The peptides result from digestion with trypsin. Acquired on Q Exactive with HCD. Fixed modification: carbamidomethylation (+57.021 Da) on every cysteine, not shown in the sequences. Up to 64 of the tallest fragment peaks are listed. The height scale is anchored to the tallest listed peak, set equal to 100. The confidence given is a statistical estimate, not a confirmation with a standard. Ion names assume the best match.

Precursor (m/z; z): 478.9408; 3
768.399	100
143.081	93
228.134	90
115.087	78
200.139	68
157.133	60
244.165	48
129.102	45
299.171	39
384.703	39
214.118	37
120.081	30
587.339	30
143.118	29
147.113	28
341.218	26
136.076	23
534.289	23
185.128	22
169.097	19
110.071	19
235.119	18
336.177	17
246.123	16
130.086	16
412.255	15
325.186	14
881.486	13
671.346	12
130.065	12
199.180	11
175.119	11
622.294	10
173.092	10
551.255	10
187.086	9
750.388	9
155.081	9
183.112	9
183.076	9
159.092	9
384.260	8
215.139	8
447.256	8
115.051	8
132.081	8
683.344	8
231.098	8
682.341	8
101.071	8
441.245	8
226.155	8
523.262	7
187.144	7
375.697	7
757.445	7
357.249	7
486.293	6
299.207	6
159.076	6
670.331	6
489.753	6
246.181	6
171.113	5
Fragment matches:
- y1 +K, 147.113
- y5, 447.256
- y6 +S, 534.289
- y7 +H, 671.346
- y7++, 336.177
- y8 +P, 768.399
- y8++, 384.703
- y9 +I, 881.486
- b2 +AA, 143.081
- b3 +A, 214.118
- b5 +IN, 441.245
- y1-H2O, 129.102
- y1-NH3, 130.086
- y2-H2O, 200.139
- y8-H2O, 750.388
- y8-H2O++, 375.697
- a2, 115.087
- internal AIN, 299.171
- internal INI, 341.218
- internal AINI, 412.255
- internal PHSTGA, 551.255
- immonium H, 110.071
Best candidate: AAAINIIPHSTGAAK (99%)
Modifications: none | Calculated monoisotopic mass: 1433.7991 Da | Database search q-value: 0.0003 | Order not shown by the fragments: I4-N5, T11-A14